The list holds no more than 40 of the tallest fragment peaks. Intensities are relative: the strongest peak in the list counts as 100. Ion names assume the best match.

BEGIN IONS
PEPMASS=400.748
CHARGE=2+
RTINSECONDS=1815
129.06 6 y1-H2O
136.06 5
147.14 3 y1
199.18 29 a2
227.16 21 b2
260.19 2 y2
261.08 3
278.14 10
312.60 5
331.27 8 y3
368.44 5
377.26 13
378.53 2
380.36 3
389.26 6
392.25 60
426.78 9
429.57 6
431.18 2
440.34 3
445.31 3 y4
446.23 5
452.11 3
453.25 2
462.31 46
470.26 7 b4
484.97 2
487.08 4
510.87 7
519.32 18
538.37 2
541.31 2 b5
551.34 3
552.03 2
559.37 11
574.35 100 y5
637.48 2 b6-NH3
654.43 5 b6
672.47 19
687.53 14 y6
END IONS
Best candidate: IIENALK
Chance of being right: 0.98
Elemental formula: C36H65N9O11 | Monoisotopic mass: 799.4804 Da | Intensity explained: 44% | Backbone bonds with an ion: 6 of 6 | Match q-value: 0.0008 | Observed mass: 799.481 Da | Residues whose order the peaks leave open: none

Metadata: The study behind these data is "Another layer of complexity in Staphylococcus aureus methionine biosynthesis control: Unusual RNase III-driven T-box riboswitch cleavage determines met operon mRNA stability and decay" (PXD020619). The specimen is from Staphylococcus aureus subsp. aureus str. Newman. Peptides were produced with trypsin as the protease. Fragmentation by CID. Expect fragment mass errors of up to 0.5 m/z.